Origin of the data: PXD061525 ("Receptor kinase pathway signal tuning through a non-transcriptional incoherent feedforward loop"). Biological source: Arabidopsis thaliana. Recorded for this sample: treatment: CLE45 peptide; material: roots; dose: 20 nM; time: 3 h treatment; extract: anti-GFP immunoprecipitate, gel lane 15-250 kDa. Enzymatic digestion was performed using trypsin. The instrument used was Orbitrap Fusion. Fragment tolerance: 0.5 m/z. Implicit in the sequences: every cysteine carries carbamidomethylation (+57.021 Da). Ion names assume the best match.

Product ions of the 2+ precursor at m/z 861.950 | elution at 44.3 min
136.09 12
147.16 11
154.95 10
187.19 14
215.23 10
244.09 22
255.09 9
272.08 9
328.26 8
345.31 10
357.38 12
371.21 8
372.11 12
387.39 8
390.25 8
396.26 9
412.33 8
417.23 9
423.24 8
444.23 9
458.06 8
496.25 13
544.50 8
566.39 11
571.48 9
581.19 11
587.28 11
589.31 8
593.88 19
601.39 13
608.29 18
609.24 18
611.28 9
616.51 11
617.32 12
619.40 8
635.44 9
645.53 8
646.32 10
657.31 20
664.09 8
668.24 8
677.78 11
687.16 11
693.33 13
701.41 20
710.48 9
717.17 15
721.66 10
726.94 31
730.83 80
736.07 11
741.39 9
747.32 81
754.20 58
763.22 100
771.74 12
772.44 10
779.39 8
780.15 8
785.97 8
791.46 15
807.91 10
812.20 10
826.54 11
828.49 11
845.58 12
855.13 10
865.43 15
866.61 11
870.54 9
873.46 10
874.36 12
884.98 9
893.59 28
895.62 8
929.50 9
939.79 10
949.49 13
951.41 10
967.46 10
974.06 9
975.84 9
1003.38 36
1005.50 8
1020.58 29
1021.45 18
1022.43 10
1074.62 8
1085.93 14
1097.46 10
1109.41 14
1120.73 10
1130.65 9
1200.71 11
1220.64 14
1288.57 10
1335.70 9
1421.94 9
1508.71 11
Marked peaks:
y1: 147.16
a2: 187.19
b2: 215.23
y2: 244.09
y3-NH3: 328.26
y3: 345.31
b4-H2O: 371.21
y4: 444.23
b6-NH3: 587.28
y12++: 668.24
y7: 791.46
y9: 1020.58
y9 isotope: 1021.45
y11: 1220.64
y13: 1421.94
y14: 1508.71
Best hit: DVSSNTVQTFTVVTPK (0.90)
Elemental formula: C75H123N19O27 | Share of listed intensity explained: 14% | Bonds covered: 10 of 15 | Residues whose order the peaks leave open: D1-V2, T6-V7, Q8-T9, F10-V12